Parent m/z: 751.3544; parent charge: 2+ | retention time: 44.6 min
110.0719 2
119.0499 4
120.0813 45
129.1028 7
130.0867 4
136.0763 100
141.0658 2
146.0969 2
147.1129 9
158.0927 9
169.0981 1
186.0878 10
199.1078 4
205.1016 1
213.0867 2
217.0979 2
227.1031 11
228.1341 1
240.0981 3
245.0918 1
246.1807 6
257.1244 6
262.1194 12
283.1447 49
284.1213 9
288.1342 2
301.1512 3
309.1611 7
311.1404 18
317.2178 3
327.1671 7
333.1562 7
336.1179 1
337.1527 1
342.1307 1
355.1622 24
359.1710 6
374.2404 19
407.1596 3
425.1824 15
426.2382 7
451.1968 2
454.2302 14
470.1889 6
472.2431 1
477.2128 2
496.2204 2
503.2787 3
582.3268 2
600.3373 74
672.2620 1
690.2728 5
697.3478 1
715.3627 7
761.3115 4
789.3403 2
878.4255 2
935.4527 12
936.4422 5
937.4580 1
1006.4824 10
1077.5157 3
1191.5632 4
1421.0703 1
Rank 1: YFNAAGYDPEGAVK
Match confidence: 99%
Not ruled out: none found
PTMs: none
Chemical formula: C69H96N16O22
Theoretical neutral mass: 1500.6885 Da
Precursor error: +3.8 ppm
Share of listed intensity explained: 85%
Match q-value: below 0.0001
Residues the ladder does not order: Y1-F2
Fragment matches:
Imm-Y	136.0763
y6	600.3373
a2	283.1447
Imm-F	120.0813
internal-PEGA	355.1622
y4	374.2404
b2	311.1404
b3	425.1824
internal-PEGAV	454.2302
internal-FN	262.1194
y9	935.4527
internal-PE	227.1031
internal-NA	186.0878
y10	1006.4824
internal-NA-28	158.0927
y1	147.1129
y1-18	129.1028
internal-FNA	333.1562
y7	715.3627
y2	246.1807
internal-NAA	257.1244
y12	1191.5632
y1-17	130.0867
internal-PE-28	199.1078
y5	503.2787
y3	317.2178
y11	1077.5157
internal-AGYD	407.1596
internal-DP	213.0867
y8	878.4255
b4	496.2204
y6-18	582.3268
internal-DPE	342.1307
internal-GYD	336.1179
internal-GAV	228.1341
y7-18	697.3478

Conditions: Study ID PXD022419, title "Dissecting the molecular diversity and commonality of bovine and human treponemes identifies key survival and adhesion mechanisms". Sample conditions: material: cell pellet. Digest: trypsin. Measured on Q Exactive.